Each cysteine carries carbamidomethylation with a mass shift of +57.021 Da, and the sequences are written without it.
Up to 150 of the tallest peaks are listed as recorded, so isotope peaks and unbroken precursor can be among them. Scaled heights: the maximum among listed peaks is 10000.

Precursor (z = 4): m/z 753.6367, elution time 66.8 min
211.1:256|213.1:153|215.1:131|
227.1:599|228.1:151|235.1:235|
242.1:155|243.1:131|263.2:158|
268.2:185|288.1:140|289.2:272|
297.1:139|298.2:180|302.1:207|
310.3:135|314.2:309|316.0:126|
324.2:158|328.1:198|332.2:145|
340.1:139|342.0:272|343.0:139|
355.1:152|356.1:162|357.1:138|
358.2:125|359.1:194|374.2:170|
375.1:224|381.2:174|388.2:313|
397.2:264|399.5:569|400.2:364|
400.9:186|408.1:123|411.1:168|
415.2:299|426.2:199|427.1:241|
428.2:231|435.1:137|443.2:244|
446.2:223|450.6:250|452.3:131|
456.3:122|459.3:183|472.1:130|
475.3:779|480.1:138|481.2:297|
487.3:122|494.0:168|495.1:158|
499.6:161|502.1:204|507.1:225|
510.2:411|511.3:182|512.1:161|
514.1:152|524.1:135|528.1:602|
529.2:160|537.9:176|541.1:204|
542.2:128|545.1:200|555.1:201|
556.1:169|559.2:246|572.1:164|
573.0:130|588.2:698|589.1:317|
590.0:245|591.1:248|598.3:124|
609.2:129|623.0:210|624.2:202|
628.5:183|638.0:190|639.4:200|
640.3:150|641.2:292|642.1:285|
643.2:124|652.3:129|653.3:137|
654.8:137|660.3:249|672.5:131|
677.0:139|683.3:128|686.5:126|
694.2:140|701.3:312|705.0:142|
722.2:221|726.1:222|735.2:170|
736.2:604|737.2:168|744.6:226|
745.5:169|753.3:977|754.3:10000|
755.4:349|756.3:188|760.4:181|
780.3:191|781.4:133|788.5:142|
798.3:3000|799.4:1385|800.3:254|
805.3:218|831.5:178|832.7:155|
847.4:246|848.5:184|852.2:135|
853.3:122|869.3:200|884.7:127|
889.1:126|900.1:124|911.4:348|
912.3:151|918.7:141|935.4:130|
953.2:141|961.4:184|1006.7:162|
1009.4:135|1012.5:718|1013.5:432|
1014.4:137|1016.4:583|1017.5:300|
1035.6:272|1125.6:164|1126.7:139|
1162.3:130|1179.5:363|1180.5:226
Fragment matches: y3 289.2 | y4 388.2 | y5 475.3 | y6 588.2 | y7 701.3 | y8 798.3 | y9 911.4 | y10 1012.5 | y11 1125.6 | b2 227.1 | b3 298.2 | b4 427.1 | b5 528.1 | b8 869.3 | b9 1016.4 | b10 1179.5 | b5-18 510.2 | b7-18 736.2 | b5-18 isotope 511.3 | b5 isotope 529.2 | y6 isotope 589.1 | b7-18 isotope 737.2 | y8 isotope 799.4 | y9 isotope 912.3 | y10 isotope 1013.5 | b9 isotope 1017.5 | y11 isotope 1126.7 | b10 isotope 1180.5
Proposed peptide: IIAETPEDFYVYSGDDALTLPILSVGGR
Confidence: 0.99
Other contenders: n/a
Mods: none | Calculated monoisotopic mass: 3010.5175 Da | Precursor error: +0.1 ppm | Share of listed intensity explained: 30% | Backbone bonds with an ion: 16 of 27 | Protein's organism: Bacillus subtilis | Residues the ladder does not order: P6-D8, V11-A17, G26-R28

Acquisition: The biological source of the sample is Bacillus subtilis subsp. subtilis NCIB 3610 = ATCC 6051 = DSM 10. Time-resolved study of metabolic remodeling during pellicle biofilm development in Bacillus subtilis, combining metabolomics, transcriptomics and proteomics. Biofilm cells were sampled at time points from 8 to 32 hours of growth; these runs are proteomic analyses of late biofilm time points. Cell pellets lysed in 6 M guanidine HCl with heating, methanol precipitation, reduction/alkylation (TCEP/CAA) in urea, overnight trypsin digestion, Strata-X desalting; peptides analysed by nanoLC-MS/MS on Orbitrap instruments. Experimental condition: strain: NCIB 3610; material: pellicle biofilm cells; time: 28 h. Peptides were generated by digestion with trypsin. Acquired with HCD fragmentation. Fragment tolerance: 0.5 m/z.